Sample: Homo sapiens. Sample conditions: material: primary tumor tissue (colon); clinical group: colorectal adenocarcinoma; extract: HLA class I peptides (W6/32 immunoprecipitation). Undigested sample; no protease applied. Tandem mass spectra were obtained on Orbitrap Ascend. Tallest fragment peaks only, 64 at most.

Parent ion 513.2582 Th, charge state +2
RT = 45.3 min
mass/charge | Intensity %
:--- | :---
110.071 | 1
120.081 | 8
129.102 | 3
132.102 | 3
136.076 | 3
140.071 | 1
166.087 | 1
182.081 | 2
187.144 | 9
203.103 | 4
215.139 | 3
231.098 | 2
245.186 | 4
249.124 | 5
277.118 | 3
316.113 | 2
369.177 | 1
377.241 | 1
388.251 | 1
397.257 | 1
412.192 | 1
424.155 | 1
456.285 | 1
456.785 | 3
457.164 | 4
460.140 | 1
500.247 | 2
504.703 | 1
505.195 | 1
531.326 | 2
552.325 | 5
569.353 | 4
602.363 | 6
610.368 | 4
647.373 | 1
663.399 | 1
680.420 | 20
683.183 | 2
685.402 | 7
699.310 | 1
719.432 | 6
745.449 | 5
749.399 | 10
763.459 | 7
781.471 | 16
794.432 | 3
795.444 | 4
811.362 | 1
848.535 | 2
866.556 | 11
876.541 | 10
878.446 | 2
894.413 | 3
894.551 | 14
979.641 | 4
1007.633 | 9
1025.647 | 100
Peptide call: FEM[+15.9949]ATRAAL
Conf.: 0.90
Modifications: oxidation on M3
Mass error: +0.7 ppm
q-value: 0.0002
From protein: Transforming protein RhoA (RHOA, P61586)
Residues: 171-179
Organism: Homo sapiens
Observed mass: 1024.502 Da
Matched peaks: 120.081: Imm-F; 132.102: y1; 249.124: a2; 277.118: b2; 412.192: b7 2+; 424.155: b3; 531.326: y5; 602.363: y6; 685.402: y7-CH4SO; 749.399: y7; 878.446: y8; 894.413: b8
Further peaks fit a co-eluting peptide: RPQVAKTLL, 2+, precursor 513.33. Ions: 245.186: y2; 552.325: b5; 680.420: b6; 781.471: b7; 894.551: b8